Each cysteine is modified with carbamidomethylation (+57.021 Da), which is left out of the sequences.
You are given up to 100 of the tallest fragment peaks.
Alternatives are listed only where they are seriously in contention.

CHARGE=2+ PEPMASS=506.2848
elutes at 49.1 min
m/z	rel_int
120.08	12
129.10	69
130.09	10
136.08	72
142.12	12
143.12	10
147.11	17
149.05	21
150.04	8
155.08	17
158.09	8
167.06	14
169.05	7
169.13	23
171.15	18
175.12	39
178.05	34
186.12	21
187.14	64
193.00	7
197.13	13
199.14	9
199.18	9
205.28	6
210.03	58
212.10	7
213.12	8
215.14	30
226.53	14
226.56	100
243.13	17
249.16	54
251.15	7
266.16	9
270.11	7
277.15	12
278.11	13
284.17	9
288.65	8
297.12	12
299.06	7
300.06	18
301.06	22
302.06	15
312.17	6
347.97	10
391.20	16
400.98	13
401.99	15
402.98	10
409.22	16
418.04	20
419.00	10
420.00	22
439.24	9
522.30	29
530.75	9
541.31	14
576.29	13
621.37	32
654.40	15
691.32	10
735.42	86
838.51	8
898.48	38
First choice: IYNVLYAR (very high, 99%)
Mods: none
Mass error: +0.1 ppm
Backbone bonds with an ion: 6 of 7
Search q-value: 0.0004
Order not fixed by the main ion series: Y6-A7
Peak identities:
136.08 → Y immonium
158.09 → y1-NH3
175.12 → y1
249.16 → a2
277.15 → b2
391.20 → b3
409.22 → y3
522.30 → y4
621.37 → y5
735.42 → y6
898.48 → y7

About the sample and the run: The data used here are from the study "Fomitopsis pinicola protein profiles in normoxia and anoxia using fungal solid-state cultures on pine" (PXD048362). Derived from Fomitopsis pinicola. Cleavage enzyme: trypsin. Tandem mass spectra were obtained on Orbitrap Exploris 480.